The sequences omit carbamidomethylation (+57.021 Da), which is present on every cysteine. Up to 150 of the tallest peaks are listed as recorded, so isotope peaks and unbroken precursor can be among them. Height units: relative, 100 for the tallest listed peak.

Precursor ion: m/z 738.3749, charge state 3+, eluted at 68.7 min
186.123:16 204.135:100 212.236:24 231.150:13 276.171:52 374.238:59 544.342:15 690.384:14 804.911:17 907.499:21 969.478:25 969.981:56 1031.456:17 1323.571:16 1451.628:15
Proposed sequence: FKDDVTEVRTDYEAGIGLGK
Confidence in the match: fairly confident, 90%
Next best: -
Mods: none
Formula: C97H153N25O34
Calculated monoisotopic mass: 2212.1012 Da
Explained intensity: 79%
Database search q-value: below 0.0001
Labelled peaks:
ion	m/z
y(2)	204.135
y(4)	374.238
y(6)	544.342
y(9)	907.499
y(15)^2+	804.911
y(18)^2+	969.478
b(2)	276.171
y(2)-H2O	186.123
y(18)^2+ isotope	969.981

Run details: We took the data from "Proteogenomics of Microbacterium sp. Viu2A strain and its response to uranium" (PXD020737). organism=Microbacterium sp. Protein cleavage by trypsin. Note that the instrument was Q Exactive HF.